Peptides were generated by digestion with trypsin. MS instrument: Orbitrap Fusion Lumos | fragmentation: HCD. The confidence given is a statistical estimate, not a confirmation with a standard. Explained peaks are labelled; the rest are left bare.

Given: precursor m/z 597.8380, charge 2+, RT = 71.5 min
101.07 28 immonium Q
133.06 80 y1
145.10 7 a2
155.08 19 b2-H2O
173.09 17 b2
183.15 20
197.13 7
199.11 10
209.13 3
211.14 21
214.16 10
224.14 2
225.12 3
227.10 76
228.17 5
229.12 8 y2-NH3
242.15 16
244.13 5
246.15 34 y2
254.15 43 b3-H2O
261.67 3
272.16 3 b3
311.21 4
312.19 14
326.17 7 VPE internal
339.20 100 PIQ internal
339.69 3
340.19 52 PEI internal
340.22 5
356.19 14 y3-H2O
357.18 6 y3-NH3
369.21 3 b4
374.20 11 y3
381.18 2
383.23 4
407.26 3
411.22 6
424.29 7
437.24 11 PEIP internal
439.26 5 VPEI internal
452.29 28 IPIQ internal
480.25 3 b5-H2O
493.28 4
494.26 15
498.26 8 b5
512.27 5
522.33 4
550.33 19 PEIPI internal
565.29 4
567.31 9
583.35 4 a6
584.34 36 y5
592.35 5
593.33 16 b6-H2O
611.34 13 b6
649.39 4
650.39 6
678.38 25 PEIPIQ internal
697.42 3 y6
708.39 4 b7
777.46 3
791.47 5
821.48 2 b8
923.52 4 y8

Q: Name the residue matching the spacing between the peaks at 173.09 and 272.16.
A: It works out to 99.07, which fits valine (V) (residue mass 99.07).

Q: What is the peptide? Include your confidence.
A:
1. ATVPEIPIQIN - 0.99

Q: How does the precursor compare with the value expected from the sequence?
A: Calc. m/z 597.8401, error -3.5 ppm.

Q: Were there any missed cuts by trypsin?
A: It has none.

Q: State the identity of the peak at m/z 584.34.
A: The peak at m/z 584.34 belongs to y5, i.e. the last 5 residues (PIQIN), charge 1+.

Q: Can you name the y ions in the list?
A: y1, y2, y3, y5, y6 and y8.